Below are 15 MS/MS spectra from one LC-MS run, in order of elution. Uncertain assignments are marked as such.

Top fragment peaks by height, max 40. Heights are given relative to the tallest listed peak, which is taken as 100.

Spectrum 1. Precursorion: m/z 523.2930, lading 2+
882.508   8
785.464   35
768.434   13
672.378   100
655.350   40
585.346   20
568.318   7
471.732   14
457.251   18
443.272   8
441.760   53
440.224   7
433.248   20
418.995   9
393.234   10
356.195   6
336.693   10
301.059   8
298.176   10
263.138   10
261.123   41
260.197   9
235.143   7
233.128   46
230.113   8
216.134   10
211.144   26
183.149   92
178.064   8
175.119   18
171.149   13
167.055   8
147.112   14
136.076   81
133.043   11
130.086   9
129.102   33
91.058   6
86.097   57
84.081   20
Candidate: YPISKARPN
Confidence: 99%
Modified residues: none; Elemental formula: C47H76N14O13; Precursor mass error: -0.2 ppm; Bond coverage: 6 of 8; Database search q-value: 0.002; Neutral mass: 1044.571 Da; Cleavage: one end was not made by the enzyme
Peak annotations:
84.081: immonium K-NH3
86.097: immonium L/I
136.076: immonium Y
183.149: int(PI-CO)
211.144: int(PI)
216.134: int(SK)
230.113: y(2)
233.128: a(2)
261.123: b(2)
298.176: int(PIS)
336.693: y(6)²⁺
356.195: b(3)-H2O
393.234: y(7)²⁺
433.248: y(8)-NH3²⁺
440.224: y(4)-NH3
441.760: y(8)²⁺
443.272: int(SKAR)
457.251: y(4)
568.318: y(5)-NH3
585.346: y(5)
655.350: y(6)-NH3
672.378: y(6)
768.434: y(7)-NH3
785.464: y(7)
882.508: y(8)

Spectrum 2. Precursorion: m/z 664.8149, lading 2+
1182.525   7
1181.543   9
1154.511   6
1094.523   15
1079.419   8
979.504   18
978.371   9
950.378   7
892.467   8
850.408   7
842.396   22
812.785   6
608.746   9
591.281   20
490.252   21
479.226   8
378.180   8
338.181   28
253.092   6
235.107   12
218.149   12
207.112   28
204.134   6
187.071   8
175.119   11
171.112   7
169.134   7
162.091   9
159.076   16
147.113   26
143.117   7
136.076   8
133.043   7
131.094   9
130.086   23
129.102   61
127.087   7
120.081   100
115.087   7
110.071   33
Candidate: FSN[Deamidated]SGSRITC[Carbamidomethyl]AK
Confidence: 99%
Modified residues: deamidation on N3 and carbamidomethylation on C10; Elemental formula: C54H89N17O20S; Precursor mass error: -2.9 ppm; Bond coverage: 8 of 11; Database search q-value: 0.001; Neutral mass: 1327.615 Da
Peak annotations:
120.081: immonium F
129.102: y(1)-H2O
130.086: y(1)-NH3
133.043: immonium C(cam)
147.113: y(1)
207.112: a(2)
218.149: y(2)
235.107: b(2)
378.180: y(3)
479.226: y(4)
490.252: y(9)²⁺
591.281: y(11)²⁺
850.408: b(8)
892.467: y(8)
979.504: y(9)
1094.523: y(10)
1182.525: b(11)

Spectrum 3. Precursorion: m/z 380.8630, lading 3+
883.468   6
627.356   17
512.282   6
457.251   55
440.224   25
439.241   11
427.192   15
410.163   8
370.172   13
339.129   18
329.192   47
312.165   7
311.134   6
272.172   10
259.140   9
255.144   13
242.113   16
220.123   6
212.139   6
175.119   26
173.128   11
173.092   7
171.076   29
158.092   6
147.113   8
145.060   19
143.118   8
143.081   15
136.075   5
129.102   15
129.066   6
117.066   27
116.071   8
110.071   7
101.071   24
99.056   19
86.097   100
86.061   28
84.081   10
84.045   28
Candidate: GSP[Oxidation]GAQGLQGPR
Confidence: 70%
Neutral mass: 1139.567 Da
Peak annotations:
84.045: immonium Q-NH3
86.097: immonium L/I
101.071: immonium Q
117.066: a(2)
129.066: int(GA)
143.081: int(P[Oxidation]G-CO)
145.060: b(2)
158.092: y(1)-NH3
171.076: int(P[Oxidation]G)
175.119: y(1)
242.113: int(P[Oxidation]GA)
255.144: y(2)-NH3
272.172: y(2)
312.165: y(3)-NH3
329.192: y(3)
370.172: int(P[Oxidation]GAQ)
427.192: int(P[Oxidation]GAQG)
439.241: y(4)-H2O
440.224: y(4)-NH3
457.251: y(4)
627.356: y(6)
883.468: y(9)

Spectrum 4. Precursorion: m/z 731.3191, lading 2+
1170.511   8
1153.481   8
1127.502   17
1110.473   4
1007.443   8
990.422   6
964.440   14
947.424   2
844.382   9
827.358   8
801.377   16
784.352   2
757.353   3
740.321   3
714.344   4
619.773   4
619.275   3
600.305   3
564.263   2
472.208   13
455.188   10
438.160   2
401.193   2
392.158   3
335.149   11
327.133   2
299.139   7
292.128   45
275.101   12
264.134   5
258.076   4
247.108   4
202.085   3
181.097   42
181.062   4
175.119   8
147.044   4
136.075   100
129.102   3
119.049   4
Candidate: unassigned
Neutral mass: 1460.624 Da

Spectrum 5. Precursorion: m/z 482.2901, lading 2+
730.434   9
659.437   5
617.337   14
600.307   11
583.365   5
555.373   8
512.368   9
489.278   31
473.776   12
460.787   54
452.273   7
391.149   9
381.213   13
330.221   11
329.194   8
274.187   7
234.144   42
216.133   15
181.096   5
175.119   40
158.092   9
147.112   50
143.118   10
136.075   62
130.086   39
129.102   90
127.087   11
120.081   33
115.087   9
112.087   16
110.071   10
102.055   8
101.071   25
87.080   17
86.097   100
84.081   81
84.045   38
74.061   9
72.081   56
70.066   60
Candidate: VGRK[Carbamyl]VFSK
Confidence: 30%
Alternatives: [Carbamyl]-VGRKVFSK (prob. 5%)
The peaks do not settle the modification site.
Neutral mass: 962.566 Da
Peak annotations for the first candidate:
72.081: immonium V
84.081: immonium K-NH3
112.087: immonium R-NH3
120.081: immonium F
129.102: a(2)
130.086: y(1)-NH3
147.112: y(1)
216.133: y(2)-H2O
234.144: y(2)
381.213: y(3)
473.776: p-NH3²⁺
555.373: a(5)
583.365: b(5)
730.434: b(6)

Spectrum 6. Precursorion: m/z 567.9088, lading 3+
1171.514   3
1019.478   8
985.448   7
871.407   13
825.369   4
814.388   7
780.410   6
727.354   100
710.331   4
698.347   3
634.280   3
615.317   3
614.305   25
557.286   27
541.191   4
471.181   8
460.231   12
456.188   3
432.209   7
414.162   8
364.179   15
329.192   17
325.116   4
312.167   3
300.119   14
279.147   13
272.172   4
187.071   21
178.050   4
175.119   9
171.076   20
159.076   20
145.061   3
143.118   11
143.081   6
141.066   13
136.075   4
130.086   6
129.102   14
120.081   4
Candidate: GESGSP[Oxidation]GENGSP[Oxidation]GPMGPR
Confidence: 70%
Neutral mass: 1700.705 Da
Peak annotations:
143.081: int(P[Oxidation]G-CO)
145.061: int(SG)
159.076: a(2)
171.076: int(P[Oxidation]G)
175.119: y(1)
187.071: b(2)
272.172: y(2)
279.147: y(5)²⁺
300.119: int(P[Oxidation]GE)
312.167: y(3)-NH3
329.192: y(3)
364.179: y(7)²⁺
414.162: int(P[Oxidation]GEN)
456.188: int(P[Oxidation]GPMG)
460.231: y(4)
471.181: int(P[Oxidation]GENG)
557.286: y(5)
614.305: y(6)
710.331: y(7)-NH3
727.354: y(7)
814.388: y(8)
871.407: y(9)
985.448: y(10)
1171.514: y(12)

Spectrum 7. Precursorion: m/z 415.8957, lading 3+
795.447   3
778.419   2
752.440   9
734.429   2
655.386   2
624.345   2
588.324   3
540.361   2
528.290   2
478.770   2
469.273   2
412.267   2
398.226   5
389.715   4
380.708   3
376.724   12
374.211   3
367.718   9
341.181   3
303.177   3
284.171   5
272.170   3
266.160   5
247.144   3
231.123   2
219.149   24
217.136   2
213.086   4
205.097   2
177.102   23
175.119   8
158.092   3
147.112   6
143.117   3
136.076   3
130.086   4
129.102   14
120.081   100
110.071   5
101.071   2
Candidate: no peptide assigned
Neutral mass: 1244.665 Da

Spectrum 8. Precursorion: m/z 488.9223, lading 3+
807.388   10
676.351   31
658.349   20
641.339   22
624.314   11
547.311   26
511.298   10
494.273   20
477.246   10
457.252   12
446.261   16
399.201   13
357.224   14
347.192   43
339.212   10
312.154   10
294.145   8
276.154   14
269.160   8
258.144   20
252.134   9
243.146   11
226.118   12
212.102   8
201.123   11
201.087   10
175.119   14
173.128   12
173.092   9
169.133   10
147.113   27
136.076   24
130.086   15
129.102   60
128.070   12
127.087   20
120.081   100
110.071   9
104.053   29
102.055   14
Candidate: KNPK[Carbamyl]FMETVAEK
Confidence: 90%
Modified residues: carbamylation on K4; Elemental formula: C64H105N17O20S; Precursor mass error: +0.6 ppm; Bond coverage: 9 of 11; Neutral mass: 1463.745 Da
Peak annotations:
102.055: immonium E
104.053: immonium M
120.081: immonium F
129.102: y(1)-H2O
130.086: y(1)-NH3
147.113: y(1)
173.092: int(AE-CO)
173.128: int(TV-CO)
201.087: int(AE)
201.123: int(TV)
212.102: int(NP)
226.118: b(2)-NH3
243.146: b(2)
258.144: y(2)-H2O
269.160: int(PK[Carbamyl])
276.154: y(2)
347.192: y(3)
446.261: y(4)
494.273: b(4)-NH3
511.298: b(4)
547.311: y(5)
641.339: b(5)-NH3
676.351: y(6)
807.388: y(7)

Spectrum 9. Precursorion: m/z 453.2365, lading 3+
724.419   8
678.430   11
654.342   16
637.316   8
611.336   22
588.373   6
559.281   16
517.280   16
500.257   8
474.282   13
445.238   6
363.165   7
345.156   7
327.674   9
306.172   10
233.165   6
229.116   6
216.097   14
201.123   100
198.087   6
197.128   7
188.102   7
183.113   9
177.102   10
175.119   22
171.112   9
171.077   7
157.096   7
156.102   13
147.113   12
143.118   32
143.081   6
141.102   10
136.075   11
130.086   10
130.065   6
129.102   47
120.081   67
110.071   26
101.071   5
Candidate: DINTFIHGNK[Carbamyl]R
Confidence: 40%
Neutral mass: 1356.688 Da
Peak annotations:
110.071: immonium H
120.081: immonium F
175.119: y(1)
188.102: int(NT-CO)
198.087: int(NT-H2O)
201.123: a(2)
216.097: int(NT)
229.116: b(2)
327.674: y(5)²⁺
345.156: int(NTF-H2O)
363.165: int(NTF)
500.257: y(4)-NH3
517.280: y(4)
637.316: y(5)-NH3
654.342: y(5)

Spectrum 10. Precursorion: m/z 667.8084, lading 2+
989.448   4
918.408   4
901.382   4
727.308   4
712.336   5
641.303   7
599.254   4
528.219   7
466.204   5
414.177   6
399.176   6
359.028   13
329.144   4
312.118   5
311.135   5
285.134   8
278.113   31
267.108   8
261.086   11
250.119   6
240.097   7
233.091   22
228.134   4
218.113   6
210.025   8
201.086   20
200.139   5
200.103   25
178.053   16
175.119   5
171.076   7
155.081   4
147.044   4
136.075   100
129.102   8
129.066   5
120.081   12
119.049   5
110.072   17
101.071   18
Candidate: YNLNFHEAQQA
Confidence: 80%
Neutral mass: 1333.602 Da
Peak annotations:
101.071: immonium Q
110.072: immonium H
120.081: immonium F
136.075: immonium Y
200.103: y(2)-H2O
200.139: int(NL-CO)
201.086: y(2)-NH3
218.113: y(2)
228.134: int(NL)
250.119: a(2)
261.086: b(2)-NH3
267.108: int(HE)
278.113: b(2)
285.134: int(FH)
329.144: y(3)-NH3
399.176: int(NFH)
414.177: int(FHE)
466.204: int(HEAQ)
528.219: int(NFHE)
901.382: b(7)-NH3
918.408: b(7)
989.448: b(8)

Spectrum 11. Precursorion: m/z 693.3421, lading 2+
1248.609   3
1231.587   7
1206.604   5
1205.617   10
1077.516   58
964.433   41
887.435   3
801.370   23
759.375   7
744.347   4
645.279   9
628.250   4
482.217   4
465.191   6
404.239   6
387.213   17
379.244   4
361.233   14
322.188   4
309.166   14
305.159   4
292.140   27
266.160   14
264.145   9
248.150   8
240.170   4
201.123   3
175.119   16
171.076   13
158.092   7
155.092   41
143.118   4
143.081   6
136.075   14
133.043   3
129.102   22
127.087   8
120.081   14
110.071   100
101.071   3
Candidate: HK[Carbamyl]LYGVYC[Carbamidomethyl]FR
Confidence: 85%
Modified residues: carbamylation on K2 and carbamidomethylation on C8; Elemental formula: C64H92N18O15S; Precursor mass error: -1.0 ppm; Bond coverage: 9 of 9; Neutral mass: 1384.670 Da
Peak annotations:
110.071: immonium H
120.081: immonium F
133.043: immonium C(cam)
136.075: immonium Y
158.092: y(1)-NH3
175.119: y(1)
292.140: b(2)-NH3
305.159: y(2)-NH3
309.166: b(2)
322.188: y(2)
404.239: b(3)-H2O
465.191: y(3)-NH3
482.217: y(3)
628.250: y(4)-NH3
645.279: y(4)
744.347: y(5)
801.370: y(6)
887.435: b(7)-NH3
964.433: y(7)
1077.516: y(8)
1231.587: y(9)-NH3
1248.609: y(9)

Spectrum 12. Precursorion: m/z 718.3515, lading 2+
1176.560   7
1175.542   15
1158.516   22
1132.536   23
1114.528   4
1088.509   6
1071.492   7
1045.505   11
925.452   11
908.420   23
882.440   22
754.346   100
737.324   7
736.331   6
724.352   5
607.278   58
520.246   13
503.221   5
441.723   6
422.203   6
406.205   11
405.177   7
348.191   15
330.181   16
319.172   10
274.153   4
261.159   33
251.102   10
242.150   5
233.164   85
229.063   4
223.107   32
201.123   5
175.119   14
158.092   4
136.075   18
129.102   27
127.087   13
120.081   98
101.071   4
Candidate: FLSYK[Carbamyl]FSNSGSR
Confidence: 90%
Modified residues: carbamylation on K5; Elemental formula: C64H94N18O20; Precursor mass error: -0.5 ppm; Bond coverage: 9 of 11; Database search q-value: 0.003; Neutral mass: 1434.688 Da
Peak annotations:
120.081: immonium F
136.075: immonium Y
158.092: y(1)-NH3
175.119: y(1)
201.123: int(LS)
223.107: int(SY-CO)
233.164: a(2)
251.102: int(SY)
261.159: b(2)
319.172: y(3)
330.181: b(3)-H2O
348.191: b(3)
406.205: y(4)
422.203: int(SYK[Carbamyl])
503.221: y(5)-NH3
520.246: y(5)
607.278: y(6)
736.331: y(7)-H2O
737.324: y(7)-NH3
754.346: y(7)
908.420: y(8)-NH3
925.452: y(8)
1071.492: y(9)-NH3
1088.509: y(9)
1158.516: y(10)-NH3
1175.542: y(10)

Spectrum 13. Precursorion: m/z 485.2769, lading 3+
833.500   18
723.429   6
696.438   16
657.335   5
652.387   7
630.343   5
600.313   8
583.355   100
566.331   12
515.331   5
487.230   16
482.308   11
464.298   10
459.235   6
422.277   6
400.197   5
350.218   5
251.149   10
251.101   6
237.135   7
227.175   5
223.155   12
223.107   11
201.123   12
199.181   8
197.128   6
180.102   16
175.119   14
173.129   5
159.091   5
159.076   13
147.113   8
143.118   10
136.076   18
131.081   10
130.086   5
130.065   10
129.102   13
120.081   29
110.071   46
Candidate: TGISYVHIPPLRT
Confidence: 90%
Modified residues: none; Elemental formula: C67H108N18O18; Precursor mass error: -0.0 ppm; Bond coverage: 4 of 12; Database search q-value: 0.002; Neutral mass: 1452.809 Da; Cleavage: one end was not made by the enzyme
Peak annotations:
110.071: immonium H
131.081: a(2)
136.076: immonium Y
159.076: b(2)
173.129: int(IS-CO)
201.123: int(IS)
223.107: int(SY-CO)
223.155: int(HI-CO)
237.135: int(VH)
251.101: int(SY)
251.149: int(HI)
350.218: int(VHI)
400.197: int(YVH)
464.298: int(PPLR)
487.230: int(SYVH)
566.331: y(5)-NH3
583.355: y(5)
696.438: y(6)
833.500: y(7)

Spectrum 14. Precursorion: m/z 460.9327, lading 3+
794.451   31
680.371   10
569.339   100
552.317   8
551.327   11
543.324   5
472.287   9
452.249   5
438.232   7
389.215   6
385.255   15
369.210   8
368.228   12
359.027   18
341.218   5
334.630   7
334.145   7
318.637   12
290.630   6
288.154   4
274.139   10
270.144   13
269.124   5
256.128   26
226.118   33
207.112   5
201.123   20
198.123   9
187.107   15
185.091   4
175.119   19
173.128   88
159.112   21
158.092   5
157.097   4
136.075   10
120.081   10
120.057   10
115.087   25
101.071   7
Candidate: SLSVSIPQPSPLR
Confidence: 99%
Modified residues: none; Elemental formula: C61H105N17O19; Precursor mass error: -0.7 ppm; Bond coverage: 7 of 12; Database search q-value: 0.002; Neutral mass: 1379.776 Da; Cleavage: one end was not made by the enzyme
Peak annotations:
101.071: immonium Q
157.097: int(PS-CO)
158.092: y(1)-NH3
159.112: int(SV-CO)
173.128: a(2)
175.119: y(1)
185.091: int(PS)
187.107: int(SV)
198.123: int(PQ-CO)
201.123: b(2)
226.118: int(PQ)
256.128: int(SVS-H2O)
270.144: b(3)-H2O
274.139: int(SVS)
288.154: b(3)
368.228: y(3)-NH3
369.210: b(4)-H2O
385.255: y(3)
389.215: y(7)-NH3²⁺
472.287: y(4)
551.327: y(5)-H2O
552.317: y(5)-NH3
569.339: y(5)
680.371: y(6)-NH3
794.451: y(7)

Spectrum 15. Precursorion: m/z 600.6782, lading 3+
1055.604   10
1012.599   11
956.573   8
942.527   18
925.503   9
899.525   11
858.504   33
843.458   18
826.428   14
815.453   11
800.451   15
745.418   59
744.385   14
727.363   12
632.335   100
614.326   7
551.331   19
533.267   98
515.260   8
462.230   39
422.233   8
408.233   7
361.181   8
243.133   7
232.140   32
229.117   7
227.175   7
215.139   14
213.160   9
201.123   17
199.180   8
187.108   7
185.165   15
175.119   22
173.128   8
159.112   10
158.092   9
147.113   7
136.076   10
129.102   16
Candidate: VSKEK[Carbamyl]EVVLLVATEGR
Confidence: 50%
Alternatives: VSK[Carbamyl]EKEVVLLVATEGR (prob. 35%)
The peaks do not settle the modification site.
Neutral mass: 1799.013 Da
Peak annotations for the first candidate:
158.092: y(1)-NH3
159.112: a(2)
175.119: y(1)
185.165: int(VL-CO)
187.108: b(2)
199.180: int(LL-CO)
201.123: int(EV-CO)
213.160: int(VL)
227.175: int(LL)
229.117: int(EV)
232.140: y(2)
361.181: y(3)
422.233: b(7)²⁺
462.230: y(4)
515.260: y(5)-H2O
533.267: y(5)
614.326: y(6)-H2O
632.335: y(6)
727.363: b(6)-NH3
744.385: b(6)
745.418: y(7)
826.428: b(7)-NH3
843.458: b(7)
858.504: y(8)
925.503: b(8)-NH3
942.527: b(8)
1055.604: b(9)

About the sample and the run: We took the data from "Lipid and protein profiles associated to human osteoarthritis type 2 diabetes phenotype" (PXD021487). The origin of the sample is Homo sapiens. Sample conditions: material: cartilage tissue; clinical group: osteoarthritis; extract: tryptic peptide digest. The digest was prepared with trypsin. MS2 spectra: HCD, acquired on Q Exactive.